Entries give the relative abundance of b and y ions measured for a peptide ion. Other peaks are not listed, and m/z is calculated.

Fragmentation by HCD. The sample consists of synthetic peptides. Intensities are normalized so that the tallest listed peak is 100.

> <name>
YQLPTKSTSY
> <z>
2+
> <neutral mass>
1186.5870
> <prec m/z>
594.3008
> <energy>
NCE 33
182.081 (10)(y1) 269.113 (7)(y2) 292.129 (100)(b2) 392.198 (9)(y7^2) 405.213 (8)(b3)
503.764 (2)(b9^2) 585.288 (11)(y5) 603.314 (1)(b5) 686.336 (5)(y6) 783.388 (41)(y7)
896.472 (17)(y8)

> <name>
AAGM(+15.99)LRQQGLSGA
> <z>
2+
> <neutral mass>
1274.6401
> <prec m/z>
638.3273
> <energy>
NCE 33
143.081 (24)(b2) 147.076 (43)(y2) 200.103 (17)(b3) 234.108 (100)(y3) 347.138 (18)(b4)
347.193 (7)(y4) 372.695 (2)(b7^2) 404.214 (7)(y5) 460.222 (4)(b5) 465.235 (55)(b9^2)
521.777 (10)(b10^2) 532.273 (2)(y6) 538.779 (2)(y10^2) 565.293 (10)(b11^2) 567.290 (2)(y11^2)
593.803 (6)(b12^2) 602.809 (1)(y12^2) 616.324 (17)(b6) 660.331 (2)(y7) 744.382 (16)(b7)
816.432 (19)(y8) 872.441 (33)(b8) 929.462 (61)(b9) 1042.546 (57)(b10) 1076.552 (2)(y10)
1129.578 (8)(b11) 1133.573 (9)(y11)

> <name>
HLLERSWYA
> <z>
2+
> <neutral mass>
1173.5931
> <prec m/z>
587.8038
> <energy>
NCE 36
251.150 (50)(b2) 253.118 (7)(y2) 325.193 (2)(b5^2) 364.234 (2)(b3) 368.709 (5)(b6^2)
461.748 (5)(b7^2) 493.277 (2)(b4) 543.280 (2)(b8^2) 682.331 (10)(y5) 736.410 (3)(b6)
811.373 (14)(y6) 922.489 (5)(b7) 924.457 (100)(y7) 1037.542 (74)(y8)

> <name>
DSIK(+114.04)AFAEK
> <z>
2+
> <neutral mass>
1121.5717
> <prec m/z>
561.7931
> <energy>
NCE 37
147.113 (38)(y1) 203.066 (20)(b2) 276.155 (25)(y2) 316.150 (3)(b3) 347.193 (44)(y3)
460.764 (12)(y7^2) 494.261 (50)(y4) 558.288 (3)(b4) 565.298 (100)(y5) 629.325 (2)(b5)
776.394 (1)(b6) 807.436 (73)(y6) 920.520 (11)(y7) 1007.552 (1)(y8)

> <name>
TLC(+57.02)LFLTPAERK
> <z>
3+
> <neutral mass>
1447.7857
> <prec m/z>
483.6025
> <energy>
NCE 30
147.113 (3)(y1) 215.139 (18)(b2) 300.677 (38)(y5^2) 303.214 (4)(y2) 351.201 (7)(y6^2)
375.170 (6)(b3) 407.743 (1)(y7^2) 432.257 (4)(y3) 481.277 (9)(y8^2) 488.254 (5)(b4)
503.294 (12)(y4) 537.819 (7)(y9^2) 600.346 (100)(y5) 617.834 (24)(y10^2) 635.322 (10)(b5)
674.376 (3)(y11^2) 701.394 (33)(y6) 748.406 (2)(b6) 814.478 (23)(y7) 961.547 (28)(y8)
1074.631 (2)(y9)

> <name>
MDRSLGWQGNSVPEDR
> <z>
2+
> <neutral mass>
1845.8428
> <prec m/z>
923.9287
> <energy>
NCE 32
175.119 (100)(y1) 290.146 (56)(y2) 403.176 (22)(b3) 516.241 (56)(y4) 800.895 (100)(y14^2)
873.406 (22)(y8) 1001.465 (11)(y9) 1244.565 (22)(y11) 1331.616 (22)(b12) 1444.682 (22)(y13)
1557.711 (22)(b14) 1672.738 (33)(b15)

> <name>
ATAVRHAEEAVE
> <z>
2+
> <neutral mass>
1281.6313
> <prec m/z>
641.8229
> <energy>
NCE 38
148.060 (21)(y1) 173.092 (14)(b2) 244.129 (2)(b3) 247.129 (15)(y2) 318.682 (13)(b6^2)
343.198 (1)(b4) 354.201 (17)(b7^2) 418.722 (51)(b8^2) 483.244 (100)(b9^2) 499.299 (13)(b5)
518.762 (39)(b10^2) 636.358 (15)(b6) 707.395 (9)(b7) 836.437 (11)(b8) 940.448 (2)(y8)
965.480 (23)(b9) 1036.517 (14)(b10) 1039.517 (1)(y9) 1110.554 (2)(y10)

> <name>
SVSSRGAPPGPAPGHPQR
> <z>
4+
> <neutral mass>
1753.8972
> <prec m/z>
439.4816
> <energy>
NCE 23
175.119 (1)(y1) 187.108 (13)(b2) 200.619 (1)(y3^2) 269.148 (1)(y4^2) 287.156 (5)(y8^3)
323.169 (7)(b7^2) 338.514 (3)(y10^3) 346.185 (20)(y6^2) 370.865 (47)(y11^3) 371.696 (10)(b8^2)
381.704 (2)(y7^2) 400.230 (7)(y3) 420.222 (3)(b9^2) 430.230 (17)(y8^2) 448.733 (3)(b10^2)
458.741 (15)(y9^2) 494.596 (3)(y15^3) 507.267 (44)(y10^2) 523.606 (100)(y16^3) 537.289 (1)(y4)
555.794 (13)(y11^2) 556.629 (1)(y17^3) 574.294 (2)(b6) 594.311 (2)(y5) 645.331 (35)(b7)
691.363 (23)(y6) 762.401 (2)(y7) 859.453 (1)(y8) 896.458 (2)(b10) 916.475 (2)(y9)

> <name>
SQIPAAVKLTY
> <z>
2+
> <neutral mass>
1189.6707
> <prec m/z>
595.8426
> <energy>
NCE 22
182.081 (3)(y1) 216.098 (68)(b2) 283.129 (3)(y2) 329.182 (40)(b3) 431.755 (17)(y8^2)
488.297 (9)(y9^2) 505.306 (2)(b10^2) 524.308 (4)(y4) 568.309 (1)(b6) 623.376 (2)(y5)
667.377 (3)(b7) 694.413 (2)(y6) 765.451 (2)(y7) 862.503 (100)(y8) 908.556 (2)(b9)
975.587 (9)(y9) 1009.604 (3)(b10)

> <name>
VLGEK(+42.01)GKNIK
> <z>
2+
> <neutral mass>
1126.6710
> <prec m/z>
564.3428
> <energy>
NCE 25
147.113 (16)(y1) 213.160 (30)(b2) 260.197 (6)(y2) 270.181 (4)(b3) 374.240 (6)(y3)
399.224 (4)(b4) 458.267 (100)(y8^2) 514.809 (64)(y9^2) 559.356 (15)(y5) 569.329 (7)(b5)
729.462 (16)(y6) 858.504 (3)(y7) 868.489 (8)(b8) 915.526 (85)(y8) 981.573 (18)(b9)
1028.610 (2)(y9)

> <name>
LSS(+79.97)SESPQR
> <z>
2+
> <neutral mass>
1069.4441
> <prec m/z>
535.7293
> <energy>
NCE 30
175.119 (9)(y1) 201.123 (35)(b2) 303.178 (3)(y2) 368.122 (8)(b3) 400.230 (49)(y3)
479.187 (8)(y8^2) 487.262 (100)(y4) 584.196 (3)(b5) 616.305 (30)(y5) 703.337 (36)(y6)
870.335 (39)(y7) 957.367 (29)(y8)

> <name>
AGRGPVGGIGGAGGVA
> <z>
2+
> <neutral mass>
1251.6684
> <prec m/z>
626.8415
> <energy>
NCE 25
189.123 (11)(y2) 246.145 (3)(y3) 303.166 (7)(y4) 374.203 (3)(y5) 411.733 (1)(b10^2)
431.225 (4)(y6) 440.243 (9)(b11^2) 475.762 (14)(b12^2) 488.246 (15)(y7) 504.273 (22)(b13^2)
532.783 (100)(b14^2) 538.310 (27)(b6) 582.318 (73)(b15^2) 591.323 (1)(y15^2) 595.331 (7)(b7)
601.330 (2)(y8) 652.353 (5)(b8) 658.352 (3)(y9) 715.373 (10)(y10) 765.437 (29)(b9)
822.458 (11)(b10) 879.480 (8)(b11) 911.495 (1)(y12) 950.517 (18)(b12) 968.516 (2)(y13)
1007.538 (9)(b13) 1064.560 (38)(b14)

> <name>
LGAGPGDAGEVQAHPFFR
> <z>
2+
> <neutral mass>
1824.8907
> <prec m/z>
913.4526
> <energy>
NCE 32
171.113 (6)(b2) 175.119 (11)(y1) 242.150 (4)(b3) 299.171 (4)(b4) 322.187 (6)(y2)
453.246 (3)(b6) 469.256 (4)(y3) 566.309 (100)(y4) 568.273 (5)(b7) 594.301 (4)(y10^2)
629.820 (8)(y11^2) 639.310 (2)(b8) 687.333 (4)(y12^2) 696.331 (1)(b9) 703.367 (30)(y5)
764.371 (37)(y14^2) 774.405 (20)(y6) 792.881 (31)(y15^2) 825.374 (5)(b10) 828.400 (11)(y16^2)
856.911 (7)(y17^2) 902.463 (27)(y7) 924.442 (3)(b11) 1001.532 (25)(y8) 1052.501 (3)(b12)
1123.538 (3)(b13) 1130.574 (7)(y9) 1187.596 (35)(y10) 1258.633 (31)(y11) 1260.597 (16)(b14)
1357.650 (1)(b15) 1373.660 (8)(y12) 1430.681 (8)(y13) 1527.734 (8)(y14) 1584.755 (3)(y15)

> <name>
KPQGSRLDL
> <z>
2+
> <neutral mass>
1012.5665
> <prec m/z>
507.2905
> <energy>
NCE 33
132.102 (2)(y1) 226.155 (8)(b2) 247.129 (2)(y2) 327.688 (2)(b6^2) 354.214 (3)(b3)
384.230 (1)(b7^2) 394.717 (1)(y7^2) 441.743 (15)(b8^2) 443.243 (58)(y8^2) 603.346 (2)(y5)
660.367 (33)(y6) 788.426 (37)(y7) 885.479 (100)(y8)